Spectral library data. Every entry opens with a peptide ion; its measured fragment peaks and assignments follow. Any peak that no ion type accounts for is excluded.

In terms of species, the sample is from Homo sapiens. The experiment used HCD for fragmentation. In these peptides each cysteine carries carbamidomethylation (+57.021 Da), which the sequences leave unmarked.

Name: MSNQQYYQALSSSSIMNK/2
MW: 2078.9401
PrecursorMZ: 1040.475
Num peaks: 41
129.102 147 y1-H2O
136.075 132 immonium Y
147.112 118 y1
219.080 46 b2
243.109 221 int NQ
244.128 67 y2-NH3
257.124 59 int QQ
261.155 398 y2
292.127 46 int QY
315.112 48 b3-H2O
330.137 139 int SNQ
333.122 62 b3
371.165 59 int NQQ
375.167 66 y3-NH3
392.194 584 y3
444.153 66 b4-NH3
455.189 42 int QYY
458.198 70 int SNQQ
461.179 403 b4
505.280 133 y4
572.212 211 b5-NH3
589.237 358 b5
592.310 286 y5
679.347 260 y6
734.295 51 b6-H2O
735.276 186 b6-NH3
752.302 179 b6
766.378 334 y7
853.405 999 y8
915.369 71 b7
966.495 639 y9
1037.524 745 y10
1097.439 64 b9-NH3
1114.453 71 b9
1148.565 146 y11-NH3
1165.579 376 y11
1227.557 65 b10
1328.648 723 y12
1491.708 543 y13
1602.728 120 y14-NH3
1619.768 185 y14
Confidence: almost certain